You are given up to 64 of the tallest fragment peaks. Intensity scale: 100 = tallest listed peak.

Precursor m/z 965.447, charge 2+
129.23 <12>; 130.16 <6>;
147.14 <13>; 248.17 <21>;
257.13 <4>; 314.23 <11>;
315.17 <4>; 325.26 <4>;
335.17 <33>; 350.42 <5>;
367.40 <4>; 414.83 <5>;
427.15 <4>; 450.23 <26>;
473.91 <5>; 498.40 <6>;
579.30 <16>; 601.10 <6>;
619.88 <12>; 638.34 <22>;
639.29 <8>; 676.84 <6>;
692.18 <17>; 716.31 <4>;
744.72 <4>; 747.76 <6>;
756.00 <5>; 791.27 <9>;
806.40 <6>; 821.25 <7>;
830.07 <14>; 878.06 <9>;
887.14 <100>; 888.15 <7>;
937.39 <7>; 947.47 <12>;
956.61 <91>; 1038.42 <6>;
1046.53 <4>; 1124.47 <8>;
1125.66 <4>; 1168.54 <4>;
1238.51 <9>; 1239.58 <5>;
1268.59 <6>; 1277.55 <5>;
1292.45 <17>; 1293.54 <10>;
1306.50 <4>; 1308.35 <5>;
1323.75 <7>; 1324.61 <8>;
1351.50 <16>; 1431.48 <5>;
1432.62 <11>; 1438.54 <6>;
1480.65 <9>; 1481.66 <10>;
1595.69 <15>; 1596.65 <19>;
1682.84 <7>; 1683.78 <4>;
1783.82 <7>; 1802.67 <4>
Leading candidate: (+42.01)-DNPLRPEEMNLEDSTK
Match probability: 80%
Neutral mass: 1928.879 Da
Fragment ions:
- y1, 147.14
- y2, 248.17
- y3, 335.17
- y4, 450.23
- y5, 579.30
- y6, 692.18
- y7, 806.40
- y8, 937.39
- y11, 1292.45
- y14 2+, 830.07
- y15 2+, 887.14
- b5, 638.34
- b9, 1124.47
- b10, 1238.51
- b10 2+, 619.88
- b11, 1351.50
- b12, 1480.65
- b13, 1595.69
- b14, 1682.84
- b15, 1783.82
- y1-H2O, 129.23
- y15-H2O 2+, 878.06
- prec-H2O 2+, 956.61
- b5 isotope, 639.29
- b9 isotope, 1125.66
- b10 isotope, 1239.58
- y11 isotope, 1293.54
- b12 isotope, 1481.66
- b13 isotope, 1596.65
- b14 isotope, 1683.78

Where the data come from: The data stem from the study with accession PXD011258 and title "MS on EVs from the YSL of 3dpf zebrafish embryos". This one is from Danio rerio. Embryos dissociated with collagenase I; exosomes isolated from supernatant by ultracentrifugation; GFP-trap enrichment; nanoLC C18 100 min gradient on Orbitrap Fusion, HCD with ion trap MS2. The sample: material: extracellular vesicles. The digesting enzyme was trypsin. Spectra were acquired by HCD fragmentation; the instrument was LTQ Orbitrap. Expect fragment mass errors of up to 0.5 m/z.